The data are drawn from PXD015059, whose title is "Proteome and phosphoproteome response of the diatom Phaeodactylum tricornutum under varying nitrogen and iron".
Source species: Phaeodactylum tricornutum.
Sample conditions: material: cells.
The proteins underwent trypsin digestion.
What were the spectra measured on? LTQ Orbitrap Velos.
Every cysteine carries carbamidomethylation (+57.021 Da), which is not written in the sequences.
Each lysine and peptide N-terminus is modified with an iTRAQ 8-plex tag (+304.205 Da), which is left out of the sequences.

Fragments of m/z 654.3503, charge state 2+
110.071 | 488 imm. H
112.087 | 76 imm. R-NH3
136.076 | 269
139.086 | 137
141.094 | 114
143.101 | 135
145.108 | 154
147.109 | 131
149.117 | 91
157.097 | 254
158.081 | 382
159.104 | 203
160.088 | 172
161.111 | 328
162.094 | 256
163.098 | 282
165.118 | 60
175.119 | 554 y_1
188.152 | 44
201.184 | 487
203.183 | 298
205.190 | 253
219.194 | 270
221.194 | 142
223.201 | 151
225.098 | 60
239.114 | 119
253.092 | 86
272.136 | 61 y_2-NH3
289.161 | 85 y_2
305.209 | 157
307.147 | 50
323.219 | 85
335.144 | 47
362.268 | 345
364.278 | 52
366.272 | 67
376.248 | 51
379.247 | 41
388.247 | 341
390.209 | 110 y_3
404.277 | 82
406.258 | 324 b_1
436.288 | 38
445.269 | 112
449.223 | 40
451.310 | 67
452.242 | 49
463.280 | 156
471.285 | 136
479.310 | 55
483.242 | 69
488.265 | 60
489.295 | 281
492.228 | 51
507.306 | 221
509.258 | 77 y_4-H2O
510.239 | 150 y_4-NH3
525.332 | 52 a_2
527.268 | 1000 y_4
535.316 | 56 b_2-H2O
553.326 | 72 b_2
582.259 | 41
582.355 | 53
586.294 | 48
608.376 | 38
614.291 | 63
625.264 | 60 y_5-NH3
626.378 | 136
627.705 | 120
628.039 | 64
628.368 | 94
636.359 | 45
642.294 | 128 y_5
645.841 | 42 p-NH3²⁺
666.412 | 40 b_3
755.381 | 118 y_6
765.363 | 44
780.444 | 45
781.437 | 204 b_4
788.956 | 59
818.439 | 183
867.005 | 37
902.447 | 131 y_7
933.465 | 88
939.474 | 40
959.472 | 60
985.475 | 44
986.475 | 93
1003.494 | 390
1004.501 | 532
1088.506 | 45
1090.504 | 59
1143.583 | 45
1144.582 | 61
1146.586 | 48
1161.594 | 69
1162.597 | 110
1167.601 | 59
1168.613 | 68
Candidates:
- TFLDHTNR: high
Modified residues: only the fixed ones | Calculated mass: 1306.6937 Da | Precursor mass error: -5.8 ppm | Share of listed intensity explained: 27% | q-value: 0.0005 | Observed mass: 1306.686 Da | Residues the ladder does not order: none